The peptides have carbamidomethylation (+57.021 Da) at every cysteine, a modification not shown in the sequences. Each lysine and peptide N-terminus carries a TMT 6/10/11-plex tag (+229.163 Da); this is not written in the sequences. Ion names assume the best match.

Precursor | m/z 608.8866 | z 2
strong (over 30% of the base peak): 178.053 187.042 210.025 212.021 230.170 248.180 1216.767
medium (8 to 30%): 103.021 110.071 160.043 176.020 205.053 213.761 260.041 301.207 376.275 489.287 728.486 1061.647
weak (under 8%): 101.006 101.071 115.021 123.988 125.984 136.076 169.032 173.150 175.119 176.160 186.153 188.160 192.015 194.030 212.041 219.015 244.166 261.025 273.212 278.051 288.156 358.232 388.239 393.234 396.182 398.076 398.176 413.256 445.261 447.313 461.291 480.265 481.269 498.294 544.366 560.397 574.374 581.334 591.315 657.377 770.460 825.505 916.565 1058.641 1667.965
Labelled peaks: 376.28: y(1); 447.31: y(2); 560.40: y(3); 728.49: y(5); 916.57: y(7); 301.21: b(1); 388.24: b(2); 489.29: b(3); 657.38: b(5); 770.46: b(6); 273.21: a(1); 461.29: a(3); 1216.77: precursor; 230.17: whole tag
Ranked matches:
- ASTPALAK, probability 90%
PTMs: only the fixed ones; Precursor error: -0.5 ppm; Bond coverage: 6 of 7; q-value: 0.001; Organism: Homo sapiens; Residues whose order the peaks leave open: P4-A5

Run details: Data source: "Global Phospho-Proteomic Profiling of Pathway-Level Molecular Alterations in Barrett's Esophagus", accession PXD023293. Taxon: Homo sapiens. The sample: material: esophageal biopsy; multiplexed: Barrett's esophagus, paired adjacent normal and non-Barrett's control biopsies. Digestion of the proteins employed trypsin. The spectra were recorded on Q Exactive HF-X. Fragment m/z values are singly charged equivalents where a charge could be assigned, and as recorded otherwise.